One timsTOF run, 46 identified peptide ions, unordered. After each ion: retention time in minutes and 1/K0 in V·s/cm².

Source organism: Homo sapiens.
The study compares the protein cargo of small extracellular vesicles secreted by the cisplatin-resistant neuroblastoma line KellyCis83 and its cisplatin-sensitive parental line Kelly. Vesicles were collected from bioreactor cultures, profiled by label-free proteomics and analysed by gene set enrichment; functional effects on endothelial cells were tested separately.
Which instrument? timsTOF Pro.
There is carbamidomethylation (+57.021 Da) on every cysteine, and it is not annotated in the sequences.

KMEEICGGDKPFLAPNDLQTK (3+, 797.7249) RT 27.7 min; 1/K0 = 0.946
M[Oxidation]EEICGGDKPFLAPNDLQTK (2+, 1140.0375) RT 29.3 min; 1/K0 = 1.238
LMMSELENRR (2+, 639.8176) RT 19.9 min; 1/K0 = 0.968
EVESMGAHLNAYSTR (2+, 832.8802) RT 19.7 min; 1/K0 = 1.040
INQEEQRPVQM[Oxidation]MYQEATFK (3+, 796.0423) RT 27.5 min; 1/K0 = 0.916
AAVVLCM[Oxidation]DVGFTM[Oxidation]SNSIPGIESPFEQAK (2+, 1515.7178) RT 48.3 min; 1/K0 = 1.397
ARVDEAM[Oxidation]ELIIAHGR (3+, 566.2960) RT 22.1 min; 1/K0 = 0.852
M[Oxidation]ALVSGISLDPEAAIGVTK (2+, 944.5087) RT 45.2 min; 1/K0 = 1.156
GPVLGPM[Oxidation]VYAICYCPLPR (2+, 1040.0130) RT 44.1 min; 1/K0 = 1.207
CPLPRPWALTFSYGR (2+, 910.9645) RT 41.3 min; 1/K0 = 1.123
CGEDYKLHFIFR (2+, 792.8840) RT 31.0 min; 1/K0 = 1.074
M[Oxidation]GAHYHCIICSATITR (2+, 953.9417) RT 18.7 min; 1/K0 = 1.146
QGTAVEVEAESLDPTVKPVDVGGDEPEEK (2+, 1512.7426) RT 34.7 min; 1/K0 = 1.390
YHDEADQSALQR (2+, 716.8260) RT 10.8 min; 1/K0 = 0.967
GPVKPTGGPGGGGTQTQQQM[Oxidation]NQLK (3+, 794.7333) RT 11.3 min; 1/K0 = 0.911
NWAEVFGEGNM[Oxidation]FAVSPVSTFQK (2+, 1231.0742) RT 50.0 min; 1/K0 = 1.237
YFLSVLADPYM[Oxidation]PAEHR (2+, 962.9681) RT 41.3 min; 1/K0 = 1.217
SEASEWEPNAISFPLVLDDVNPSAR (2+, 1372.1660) RT 55.4 min; 1/K0 = 1.351
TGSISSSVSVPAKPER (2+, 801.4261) RT 17.1 min; 1/K0 = 1.072
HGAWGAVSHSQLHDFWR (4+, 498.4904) RT 26.6 min; 1/K0 = 0.818
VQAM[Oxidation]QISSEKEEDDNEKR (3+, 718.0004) RT 9.4 min; 1/K0 = 0.939
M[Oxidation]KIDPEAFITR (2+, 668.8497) RT 29.2 min; 1/K0 = 0.959
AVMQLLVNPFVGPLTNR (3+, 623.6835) RT 55.8 min; 1/K0 = 0.907
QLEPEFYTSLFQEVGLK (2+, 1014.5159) RT 56.0 min; 1/K0 = 1.177
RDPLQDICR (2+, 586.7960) RT 18.7 min; 1/K0 = 0.876
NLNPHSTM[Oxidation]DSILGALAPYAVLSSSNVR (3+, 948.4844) RT 49.7 min; 1/K0 = 1.213
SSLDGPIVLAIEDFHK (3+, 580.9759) RT 48.5 min; 1/K0 = 0.898
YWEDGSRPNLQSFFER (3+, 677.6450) RT 39.8 min; 1/K0 = 0.874
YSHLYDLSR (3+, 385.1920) RT 18.4 min; 1/K0 = 0.718
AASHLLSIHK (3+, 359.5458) RT 11.4 min; 1/K0 = 0.685
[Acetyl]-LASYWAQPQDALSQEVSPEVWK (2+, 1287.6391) RT 52.1 min; 1/K0 = 1.335
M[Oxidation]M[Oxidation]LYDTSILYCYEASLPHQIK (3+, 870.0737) RT 45.2 min; 1/K0 = 1.081
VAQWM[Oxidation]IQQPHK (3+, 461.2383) RT 17.3 min; 1/K0 = 0.754
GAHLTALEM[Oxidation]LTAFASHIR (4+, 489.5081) RT 46.0 min; 1/K0 = 0.802
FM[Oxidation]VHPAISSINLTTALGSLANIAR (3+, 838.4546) RT 55.3 min; 1/K0 = 1.016
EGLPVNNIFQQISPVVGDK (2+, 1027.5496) RT 50.9 min; 1/K0 = 1.189
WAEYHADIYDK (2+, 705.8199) RT 22.2 min; 1/K0 = 0.983
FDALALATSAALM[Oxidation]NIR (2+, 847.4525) RT 52.8 min; 1/K0 = 1.210
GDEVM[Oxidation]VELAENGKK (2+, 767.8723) RT 16.8 min; 1/K0 = 1.049
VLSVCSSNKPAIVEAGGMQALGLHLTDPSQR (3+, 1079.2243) RT 40.2 min; 1/K0 = 1.270
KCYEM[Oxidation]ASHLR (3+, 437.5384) RT 7.6 min; 1/K0 = 0.748
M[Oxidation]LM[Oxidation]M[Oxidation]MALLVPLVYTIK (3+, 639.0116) RT 57.7 min; 1/K0 = 0.922
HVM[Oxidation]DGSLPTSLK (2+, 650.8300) RT 17.5 min; 1/K0 = 0.951
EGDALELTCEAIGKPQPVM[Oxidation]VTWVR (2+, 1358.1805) RT 43.0 min; 1/K0 = 1.381
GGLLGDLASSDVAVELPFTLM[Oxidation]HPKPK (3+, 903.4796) RT 49.9 min; 1/K0 = 1.044
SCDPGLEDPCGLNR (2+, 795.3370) RT 22.6 min; 1/K0 = 1.013